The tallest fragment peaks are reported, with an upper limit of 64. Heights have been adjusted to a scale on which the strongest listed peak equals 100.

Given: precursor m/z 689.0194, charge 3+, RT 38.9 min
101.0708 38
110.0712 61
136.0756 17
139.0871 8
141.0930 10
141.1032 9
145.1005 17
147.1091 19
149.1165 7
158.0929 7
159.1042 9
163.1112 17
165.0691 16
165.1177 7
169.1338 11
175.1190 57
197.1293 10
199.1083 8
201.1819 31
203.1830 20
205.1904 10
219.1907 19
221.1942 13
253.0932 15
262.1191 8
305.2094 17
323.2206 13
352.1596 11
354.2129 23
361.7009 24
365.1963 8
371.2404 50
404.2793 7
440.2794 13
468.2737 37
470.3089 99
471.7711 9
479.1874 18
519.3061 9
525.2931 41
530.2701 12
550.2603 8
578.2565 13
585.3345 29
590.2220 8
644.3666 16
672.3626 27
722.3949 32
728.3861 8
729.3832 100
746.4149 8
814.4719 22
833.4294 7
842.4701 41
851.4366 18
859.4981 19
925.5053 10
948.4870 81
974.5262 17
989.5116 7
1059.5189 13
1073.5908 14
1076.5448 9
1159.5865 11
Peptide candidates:
1. [iTRAQ8plex]-YGFGLM[Oxidation]QPEHDVPVR	very strong
Modified residues: an iTRAQ 8-plex tag on the N-terminus and oxidation on M6
Chemical formula: C86[13C]7H141N24[15N]O26S
Monoisotopic mass: 2064.0406 Da
Mass error: -2.0 ppm
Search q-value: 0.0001
Measured neutral mass: 2064.036 Da
Residues the ladder does not order: P13-V14
Identified fragments: {"y1": 175.1190, "y3": 371.2404, "y4": 470.3089, "y5": 585.3345, "y6": 722.3949, "y6++": 361.7009, "y7": 851.4366, "y8": 948.4870, "y9": 1076.5448, "b1": 468.2737, "b2": 525.2931, "b3": 672.3626, "b4": 729.3832, "b5": 842.4701, "b6": 989.5116, "y1-NH3": 158.0929, "y3-NH3": 354.2129, "y7-H2O": 833.4294, "y9-NH3": 1059.5189, "y9-NH3++": 530.2701, "y10-CH4SO": 1159.5865, "b6-CH4SO": 925.5053, "a1": 440.2794, "a3": 644.3666, "a5": 814.4719, "VP-CO internal": 169.1338, "VP internal": 197.1293, "HD internal": 253.0932, "GFG internal": 262.1191, "HDV internal": 352.1596, "PEHD internal": 479.1874, "PEHDV internal": 578.2565, "Imm-Q": 101.0708, "Imm-H": 110.0712, "Imm-Y": 136.0756, "intact tag": 305.2094}

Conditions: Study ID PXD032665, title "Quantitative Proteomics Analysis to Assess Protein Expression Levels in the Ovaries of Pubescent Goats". Taxonomy: Capra hircus. Proteins were subjected to digestion with trypsin. Measurements were performed with Q Exactive HF as the instrument.